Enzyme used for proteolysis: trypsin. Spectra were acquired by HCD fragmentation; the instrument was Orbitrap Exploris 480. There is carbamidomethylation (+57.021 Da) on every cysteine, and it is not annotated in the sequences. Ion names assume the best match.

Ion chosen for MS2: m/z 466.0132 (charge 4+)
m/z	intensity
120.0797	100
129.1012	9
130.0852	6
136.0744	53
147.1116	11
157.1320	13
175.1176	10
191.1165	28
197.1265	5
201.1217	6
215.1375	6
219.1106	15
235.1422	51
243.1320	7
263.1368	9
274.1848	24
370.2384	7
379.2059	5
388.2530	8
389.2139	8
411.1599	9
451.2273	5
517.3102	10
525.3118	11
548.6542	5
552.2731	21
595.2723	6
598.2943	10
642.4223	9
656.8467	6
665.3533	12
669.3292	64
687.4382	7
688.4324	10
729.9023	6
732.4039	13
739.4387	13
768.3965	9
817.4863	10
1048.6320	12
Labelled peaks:
120.0797,immonium F
129.1012,y1-H2O
130.0852,y1-NH3
147.1116,y1
191.1165,a2
219.1106,b2
379.2059,int(LHGA)
388.2530,y4
411.1599,int(SGHE)
525.3118,y5
729.9023,y14++
739.4387,y7
1048.6320,y10
Best candidate: FAALSGHEPLVTLHGALK
Chance of being right: 90%
Other contenders: -
Mods: none | Calculated mass: 1860.0258 Da | Precursor error: -1.1 ppm | Share of listed intensity explained: 37% | Bonds covered: 7 of 17 | Residues the ladder does not order: F1-A2, A3-L4, S5-E8, P9-V11, T12-L13, G15-L17